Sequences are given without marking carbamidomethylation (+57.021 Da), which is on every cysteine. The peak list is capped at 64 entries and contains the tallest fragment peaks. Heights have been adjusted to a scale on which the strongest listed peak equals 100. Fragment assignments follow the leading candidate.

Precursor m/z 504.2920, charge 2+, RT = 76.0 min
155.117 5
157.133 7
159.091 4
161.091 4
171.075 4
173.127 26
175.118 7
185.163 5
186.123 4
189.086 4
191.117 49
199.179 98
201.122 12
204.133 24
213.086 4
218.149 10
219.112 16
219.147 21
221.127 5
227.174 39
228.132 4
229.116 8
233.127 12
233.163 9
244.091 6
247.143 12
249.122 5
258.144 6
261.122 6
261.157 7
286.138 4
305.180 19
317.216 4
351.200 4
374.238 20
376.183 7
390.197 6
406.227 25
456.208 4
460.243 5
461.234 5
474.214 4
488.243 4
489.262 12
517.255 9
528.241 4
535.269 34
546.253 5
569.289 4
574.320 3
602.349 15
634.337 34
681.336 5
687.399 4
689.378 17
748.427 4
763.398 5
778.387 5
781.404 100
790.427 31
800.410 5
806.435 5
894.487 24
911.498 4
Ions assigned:
781.404	y7
199.179	a2
227.174	b2
634.337	y6
535.269	y5
790.427	b7
406.227	y4
894.487	y8
219.147	internal FV-CO
374.238	b3
305.180	y3
602.349	b5
247.143	internal FV
201.122	y2-NH3
218.149	y2
517.255	y5-H2O
233.163	internal LF-CO
229.116	internal VE
261.157	internal LF
376.183	internal FVE
763.398	y7-H2O
171.075	internal TS-H2O
189.086	internal TS
161.091	internal TS-CO
First choice: ILFVETSAK
Match probability: 99%
Precursor error: -0.4 ppm | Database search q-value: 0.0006 | Neutral mass: 1006.569 Da | Residues whose order the peaks leave open: A8-K9

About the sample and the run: Proteins were proteolysed with trypsin. Spectra from Q Exactive, fragmentation method HCD.